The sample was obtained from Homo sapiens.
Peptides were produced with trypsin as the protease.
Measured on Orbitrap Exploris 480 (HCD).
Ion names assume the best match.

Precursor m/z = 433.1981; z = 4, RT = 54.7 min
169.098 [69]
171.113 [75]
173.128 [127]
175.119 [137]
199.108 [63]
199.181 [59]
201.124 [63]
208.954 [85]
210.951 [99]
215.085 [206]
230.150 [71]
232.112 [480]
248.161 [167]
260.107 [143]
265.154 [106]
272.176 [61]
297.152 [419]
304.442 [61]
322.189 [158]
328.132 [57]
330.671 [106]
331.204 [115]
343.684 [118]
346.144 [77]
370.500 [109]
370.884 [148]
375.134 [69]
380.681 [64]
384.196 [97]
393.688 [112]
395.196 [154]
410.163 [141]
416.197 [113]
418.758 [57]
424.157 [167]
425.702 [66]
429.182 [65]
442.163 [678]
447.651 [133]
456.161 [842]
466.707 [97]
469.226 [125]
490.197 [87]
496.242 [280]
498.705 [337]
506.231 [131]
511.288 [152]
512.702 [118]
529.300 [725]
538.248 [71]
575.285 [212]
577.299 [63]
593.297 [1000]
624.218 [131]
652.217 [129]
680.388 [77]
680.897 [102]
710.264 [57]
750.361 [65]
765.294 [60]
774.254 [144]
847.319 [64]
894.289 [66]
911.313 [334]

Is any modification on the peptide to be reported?
Reportable modification: yes; carbamidomethylation on C1, oxidation on M6 and oxidation on M12.

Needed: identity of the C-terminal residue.
Lysine (K)

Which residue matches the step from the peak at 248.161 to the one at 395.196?
The peaks are 147.035 apart, matching methionine (M) with oxidation with residue mass 147.035.

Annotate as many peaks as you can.
PT-CO internal = 171.11, PT internal = 199.11, y2-H2O+ = 230.15, a2+ = 232.11, y2+ = 248.16, b2+ = 260.11, y5-CH4SO++ = 265.15, y5++ = 297.15, b7+++ = 304.44, PTM[Oxidation]-H2O internal = 328.13, PTM[Oxidation] internal = 346.14, b3+ = 375.13, y3+ = 395.20, b7++ = 456.16, y4+ = 496.24, b8++ = 512.70, y5-CH4SO+ = 529.30, y5-H2O+ = 575.29, y5+ = 593.30, b6+ = 774.25, b7-CH4SO+ = 847.32, b7+ = 911.31

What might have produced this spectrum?
* C[Carbamidomethyl]VDDHM[Oxidation]HLIPTM[Oxidation]TK [98%]